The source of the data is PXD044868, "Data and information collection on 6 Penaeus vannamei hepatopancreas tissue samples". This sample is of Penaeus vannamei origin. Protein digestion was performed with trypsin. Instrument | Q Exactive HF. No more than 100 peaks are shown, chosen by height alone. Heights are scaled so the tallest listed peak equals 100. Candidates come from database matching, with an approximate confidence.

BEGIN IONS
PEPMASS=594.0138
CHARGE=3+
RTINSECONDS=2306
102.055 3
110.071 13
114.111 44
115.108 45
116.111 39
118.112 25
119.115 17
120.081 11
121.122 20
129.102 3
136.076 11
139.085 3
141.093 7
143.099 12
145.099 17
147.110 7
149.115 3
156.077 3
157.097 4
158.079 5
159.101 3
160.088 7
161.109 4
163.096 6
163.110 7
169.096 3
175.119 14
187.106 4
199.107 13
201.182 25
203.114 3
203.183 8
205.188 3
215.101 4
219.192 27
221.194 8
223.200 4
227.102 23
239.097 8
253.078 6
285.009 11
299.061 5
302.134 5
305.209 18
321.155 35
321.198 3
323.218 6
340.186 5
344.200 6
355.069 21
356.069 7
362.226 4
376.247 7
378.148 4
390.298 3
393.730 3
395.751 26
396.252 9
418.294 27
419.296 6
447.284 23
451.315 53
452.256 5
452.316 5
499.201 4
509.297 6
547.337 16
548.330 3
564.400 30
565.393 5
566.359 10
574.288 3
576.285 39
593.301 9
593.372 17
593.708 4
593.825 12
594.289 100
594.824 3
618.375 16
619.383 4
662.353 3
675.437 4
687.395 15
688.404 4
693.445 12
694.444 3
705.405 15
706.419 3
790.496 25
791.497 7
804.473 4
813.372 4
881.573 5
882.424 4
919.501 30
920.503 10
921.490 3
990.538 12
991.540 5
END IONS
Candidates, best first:
* [iTRAQ8plex]-IEASVDAPELK[iTRAQ8plex] - 0.99
Molecular formula: C65[13C]14H134N18[15N]2O25 | Theoretical neutral mass: 1779.0239 Da | Mass error: -2.5 ppm | Intensity explained: 46% | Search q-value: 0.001 | Observed mass: 1779.020 Da | Order taken from the database: none
Fragment ions:
102.055,Imm-E
114.111,reporter ion
115.108,reporter ion
116.111,reporter ion
118.112,reporter ion
119.115,reporter ion
121.122,reporter ion
302.134,SVD internal
305.209,intact tag
340.186,PEL internal
390.298,a1
395.751,y4^2
396.252,y4^2 13C
418.294,b1
419.296,b1 13C
451.315,y1
452.316,y1 13C
547.337,b2
564.400,y2
618.375,b3
619.383,b3 13C
675.437,y3-18
687.395,b4-18
688.404,b4-18 13C
693.445,y3
694.444,y3 13C
705.405,b4
790.496,y4
791.497,y4 13C
804.473,b5
919.501,b6
920.503,b6 13C
990.538,b7
991.540,b7 13C